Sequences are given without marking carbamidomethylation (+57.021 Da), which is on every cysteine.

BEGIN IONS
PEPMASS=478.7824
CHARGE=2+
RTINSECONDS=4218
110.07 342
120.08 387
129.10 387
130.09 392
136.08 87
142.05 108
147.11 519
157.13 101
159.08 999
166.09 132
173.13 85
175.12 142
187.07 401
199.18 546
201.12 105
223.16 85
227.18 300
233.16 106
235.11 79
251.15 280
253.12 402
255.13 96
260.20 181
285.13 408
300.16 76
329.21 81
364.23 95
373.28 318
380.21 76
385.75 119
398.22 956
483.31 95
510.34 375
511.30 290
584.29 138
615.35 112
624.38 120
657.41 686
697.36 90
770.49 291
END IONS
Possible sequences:
1) N[+0.9840]AIFHLLK, 95%
Calculated monoisotopic mass: 955.5491 Da
Bond coverage: 6 of 7
From protein: Condensin-2 complex subunit D3 (NCAPD3, P42695)
Location: 214-221
Protein's organism: Homo sapiens
Observed mass: 955.550 Da
Peak identities:
159.08	a2
398.22	internal IFH
657.41	y5
199.18	internal LL-CO
147.11	y1
285.13	internal FH
187.07	b2
130.09	y1-NH3
129.10	y1-H2O
120.08	Imm-F
510.34	y4
110.07	Imm-H
373.28	y3
227.18	internal LL
770.49	y6
251.15	internal HL
260.20	y2
584.29	b5
385.75	y6^2
364.23	internal HLL
223.16	internal HL-CO
329.21	y5^2
300.16	b3

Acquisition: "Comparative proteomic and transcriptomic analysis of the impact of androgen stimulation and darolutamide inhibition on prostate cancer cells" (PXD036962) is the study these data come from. Sampled organism(s): Homo sapiens. Experimental condition: strain: VCaP; material: prostate cancer cell line. The enzyme used for digestion was trypsin. The measurements used Q Exactive Plus as the mass spectrometer and HCD for fragmentation.